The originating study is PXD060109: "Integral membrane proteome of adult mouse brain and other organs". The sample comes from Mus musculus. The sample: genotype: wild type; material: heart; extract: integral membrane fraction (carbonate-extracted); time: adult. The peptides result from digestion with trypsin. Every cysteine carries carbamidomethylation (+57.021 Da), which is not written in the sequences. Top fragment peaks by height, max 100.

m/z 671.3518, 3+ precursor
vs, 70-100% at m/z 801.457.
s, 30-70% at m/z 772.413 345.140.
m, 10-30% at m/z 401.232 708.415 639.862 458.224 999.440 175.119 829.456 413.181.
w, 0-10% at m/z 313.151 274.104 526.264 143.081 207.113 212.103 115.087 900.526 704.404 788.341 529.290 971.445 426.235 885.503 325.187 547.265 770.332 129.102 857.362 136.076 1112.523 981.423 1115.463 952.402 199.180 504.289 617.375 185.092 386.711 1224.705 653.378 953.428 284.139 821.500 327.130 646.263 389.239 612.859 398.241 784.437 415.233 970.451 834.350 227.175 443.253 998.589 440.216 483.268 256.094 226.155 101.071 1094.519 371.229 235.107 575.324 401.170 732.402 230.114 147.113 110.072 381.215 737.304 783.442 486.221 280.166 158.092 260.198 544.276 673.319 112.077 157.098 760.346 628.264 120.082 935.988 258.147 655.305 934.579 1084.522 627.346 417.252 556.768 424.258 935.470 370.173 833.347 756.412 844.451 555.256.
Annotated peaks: y7 801.457; int(ASGT(fo)) 345.140; y7++ 401.232; b10 999.440; y1 175.119; int(SGT(fo)) 274.104; b6-H2O 526.264; b2 143.081; b3-H2O 212.103; a2 115.087; y8 900.526; y6 704.404; b8 788.341; a10 971.445; int(PNL) 325.187; b8-H2O 770.332; b11 1112.523; b10-H2O 981.423; y4 504.289; y5 617.375; int(PS) 185.092; y11 1224.705; int(DPN) 327.130; y11++ 612.859; y7-NH3 784.437; int(DPNL) 440.216; int(SGT(fo)-H2O) 256.094; b11-H2O 1094.519; b3 230.114; y7-H2O 783.442; y1-NH3 158.092; b6 544.276; b7 673.319; int(PS-CO) 157.098; a8 760.346; int(T(fo)K) 258.147; b7-H2O 655.305; a11 1084.522; int(PSISNK) 627.346; y3 417.252; b11++ 556.768; int(PNLV) 424.258
Match: AASGT(fo)KEDPNLVPSISNKR
How sure: more likely than not
Other contenders: AASGTK(fo)EDPNLVPSISNKR [less likely]
Measured neutral mass: 2011.034 Da